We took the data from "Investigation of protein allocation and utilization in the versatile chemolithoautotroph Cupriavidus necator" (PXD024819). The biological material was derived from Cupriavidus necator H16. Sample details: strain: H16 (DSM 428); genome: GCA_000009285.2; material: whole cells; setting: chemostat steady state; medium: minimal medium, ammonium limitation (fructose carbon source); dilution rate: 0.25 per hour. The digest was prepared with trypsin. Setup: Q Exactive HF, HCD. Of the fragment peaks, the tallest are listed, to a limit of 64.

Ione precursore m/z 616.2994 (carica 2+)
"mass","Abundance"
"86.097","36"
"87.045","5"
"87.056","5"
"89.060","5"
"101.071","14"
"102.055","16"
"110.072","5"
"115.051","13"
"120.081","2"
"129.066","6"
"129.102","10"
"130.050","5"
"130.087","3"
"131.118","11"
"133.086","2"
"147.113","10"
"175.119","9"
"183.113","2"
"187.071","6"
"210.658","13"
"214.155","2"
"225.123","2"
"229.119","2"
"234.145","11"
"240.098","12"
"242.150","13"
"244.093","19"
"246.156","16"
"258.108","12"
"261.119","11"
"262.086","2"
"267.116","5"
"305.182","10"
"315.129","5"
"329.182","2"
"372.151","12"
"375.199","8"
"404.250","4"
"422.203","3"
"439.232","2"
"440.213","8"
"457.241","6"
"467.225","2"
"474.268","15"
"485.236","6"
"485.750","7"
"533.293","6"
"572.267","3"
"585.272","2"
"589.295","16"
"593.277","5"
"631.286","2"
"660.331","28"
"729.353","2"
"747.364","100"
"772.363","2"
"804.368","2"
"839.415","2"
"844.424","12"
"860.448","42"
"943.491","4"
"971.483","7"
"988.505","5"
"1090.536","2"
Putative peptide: GGEQLSADVEAR
Reliability: 99%
Chemical formula: C49H82N16O21; Mass error: +0.2 ppm; Explained intensity: 71%; Cleavages seen: 10 of 11; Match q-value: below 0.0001; Observed mass: 1230.584 Da; Residues the ladder does not order: none
Ion assignments:
ion	m/z
Imm-L/I	86.10
a2+	87.06
Imm-Q	101.07
Imm-E	102.06
b2+	115.05
y1+	175.12
internal GE	187.07
internal QL-CO	214.16
internal VE	229.12
internal EQ-H2O	240.10
internal QL	242.15
b3+	244.09
y2+	246.16
internal EQ	258.11
internal GEQ	315.13
internal QLS	329.18
b4+	372.15
y3+	375.20
y4-NH3+	457.24
b5-H2O+	467.23
y4+	474.27
b5+	485.24
y9-H2O++	485.75
b6+	572.27
y5+	589.30
y6+	660.33
y7-H2O+	729.35
y7+	747.36
y8+	860.45
y9-NH3+	971.48
y9+	988.51